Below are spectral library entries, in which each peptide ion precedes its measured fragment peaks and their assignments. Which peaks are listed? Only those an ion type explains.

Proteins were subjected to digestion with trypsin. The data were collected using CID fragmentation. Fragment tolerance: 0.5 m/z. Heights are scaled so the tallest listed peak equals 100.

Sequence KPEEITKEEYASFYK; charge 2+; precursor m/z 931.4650
597.11 32 b5
614.97 17 y5
698.05 20 b6
777.96 47 y6
867.38 100 y14 2+
907.11 29 y7
922.54 56 prec-H2O 2+
1036.21 25 y8
1164.22 23 y9
1247.29 17 b10 or y10-H2O
1265.25 25 y10
P(correct): 99%

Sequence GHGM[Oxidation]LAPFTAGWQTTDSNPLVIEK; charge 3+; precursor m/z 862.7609
389.06 43 y3
686.00 34 b13 2+
698.21 30 y6
736.48 22 b14 2+
765.96 21 y13 2+
787.00 28 b15 2+
812.32 17 y7
827.28 20 b8
844.32 49 b16 2+
887.86 18 b17 2+
944.92 33 b18 2+
1014.27 35 y9
1015.22 13 y9 M+1
1099.50 100 b21 2+
1156.35 48 b22 2+
P(correct): 98%